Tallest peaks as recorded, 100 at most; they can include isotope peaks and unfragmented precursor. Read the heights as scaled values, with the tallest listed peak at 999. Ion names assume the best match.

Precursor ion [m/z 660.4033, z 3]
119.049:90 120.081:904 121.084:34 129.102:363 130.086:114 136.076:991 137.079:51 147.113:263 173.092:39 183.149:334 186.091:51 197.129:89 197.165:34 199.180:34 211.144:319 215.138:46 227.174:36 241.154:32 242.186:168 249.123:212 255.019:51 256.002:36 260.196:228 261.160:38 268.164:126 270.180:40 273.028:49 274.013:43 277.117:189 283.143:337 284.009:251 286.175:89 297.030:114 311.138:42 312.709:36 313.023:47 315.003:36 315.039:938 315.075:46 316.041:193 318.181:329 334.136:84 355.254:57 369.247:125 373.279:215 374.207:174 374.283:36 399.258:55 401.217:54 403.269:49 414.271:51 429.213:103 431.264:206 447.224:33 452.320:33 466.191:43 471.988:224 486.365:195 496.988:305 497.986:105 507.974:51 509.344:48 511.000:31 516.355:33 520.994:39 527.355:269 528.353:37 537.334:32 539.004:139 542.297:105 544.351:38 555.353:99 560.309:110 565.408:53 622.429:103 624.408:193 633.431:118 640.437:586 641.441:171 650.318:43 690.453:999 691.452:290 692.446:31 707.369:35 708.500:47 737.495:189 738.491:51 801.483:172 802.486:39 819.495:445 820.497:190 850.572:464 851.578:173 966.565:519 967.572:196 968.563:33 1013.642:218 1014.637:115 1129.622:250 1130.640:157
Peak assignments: imm. F at 120.081, imm. F M+1 at 121.084, y1-H2O at 129.102, y1-NH3 at 130.086, imm. Y at 136.076, imm. Y M+1 at 137.079, y1 at 147.113, internal TA at 173.092, internal LP-CO at 183.149, internal IT-H2O at 197.129, internal LL-CO at 199.180, internal LP at 211.144, internal IT at 215.138, internal LL at 227.174, b2 at 242.186, internal FE-CO at 249.123, y2 at 260.196, internal FL at 261.160, internal ITA-H2O at 268.164, internal FE at 277.117, internal YF-CO at 283.143, internal ITA at 286.175, internal YF at 311.138, internal GFL at 318.181, internal FEG at 334.136, b7++ at 369.247, y3 at 373.279, internal PLY at 374.207, y3 M+1 at 374.283, internal ITAL at 399.258, internal KITA at 414.271, internal GFLL at 431.264, internal EGFL at 447.224, y4 at 486.365, b5-H2O at 509.344, b5 at 527.355, b5 M+1 at 528.353, b6-H2O at 622.429, y5 at 633.431, b6 at 640.437, b6 M+1 at 641.441, internal PLYFE at 650.318, y6 at 690.453, y6 M+1 at 691.452, b7 at 737.495, y7-H2O at 801.483, y7-H2O M+1 at 802.486, y7 at 819.495, y7 M+1 at 820.497, b8 at 850.572, b8 M+1 at 851.578, y8 at 966.565, y8 M+1 at 967.572, b9 at 1013.642, y9 at 1129.622
Best match: LKITALPLYFEGFLLIK, 0.99
Modified residues: none; Formula: C100H159N19O22; Monoisotopic mass: 1978.1907 Da; Matched intensity: 73%; Species: Homo sapiens; Precursor neutral mass: 1978.188 Da; Residues the ladder does not order: L1-K2, I3-A5

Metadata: The sample originates from Homo sapiens. Digested with trypsin. For these spectra the fragmentation method was HCD.